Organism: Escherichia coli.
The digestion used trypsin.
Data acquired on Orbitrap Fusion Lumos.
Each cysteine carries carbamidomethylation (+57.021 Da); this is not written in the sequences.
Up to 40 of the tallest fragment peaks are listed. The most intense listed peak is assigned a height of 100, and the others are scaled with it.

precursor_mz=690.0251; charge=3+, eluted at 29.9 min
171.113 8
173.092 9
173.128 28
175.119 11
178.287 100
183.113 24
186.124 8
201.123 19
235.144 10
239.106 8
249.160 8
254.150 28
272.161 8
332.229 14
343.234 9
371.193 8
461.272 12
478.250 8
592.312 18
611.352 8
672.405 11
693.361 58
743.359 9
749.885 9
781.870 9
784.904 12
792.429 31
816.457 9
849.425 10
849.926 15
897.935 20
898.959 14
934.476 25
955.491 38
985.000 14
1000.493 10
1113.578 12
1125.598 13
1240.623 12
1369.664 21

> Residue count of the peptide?
19 residues in total.

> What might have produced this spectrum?
VTAVEAKEDGIYVTMEGKK (99%)

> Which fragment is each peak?
171.113 → internal-AV
173.092 → internal-TA
173.128 → a(2)
183.113 → b(2)-H2O
186.124 → internal-GK
201.123 → b(2)
254.150 → b(3)-H2O
272.161 → b(3)
332.229 → y(3)
371.193 → internal-AVEA
461.272 → y(4)
478.250 → y(8)(2+)
592.312 → y(5)
693.361 → y(6)
784.904 → y(14)(2+)
792.429 → y(7)
849.425 → y(15)(2+)
849.926 → y(15)(2+) M+1
898.959 → y(16)(2+)
934.476 → y(17)(2+)
955.491 → y(8)
985.000 → y(18)(2+)
1000.493 → b(10)
1113.578 → b(11)
1125.598 → y(10)
1240.623 → y(11)
1369.664 → y(12)

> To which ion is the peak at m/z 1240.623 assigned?
Peak m/z 1240.623 -> y(11): the last 11 residues (DGIYVTMEGKK), charge 1+.

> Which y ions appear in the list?
y3, y4, y5, y6, y7, y8, y10, y11, y12, y14, y15, y16, y17 and y18.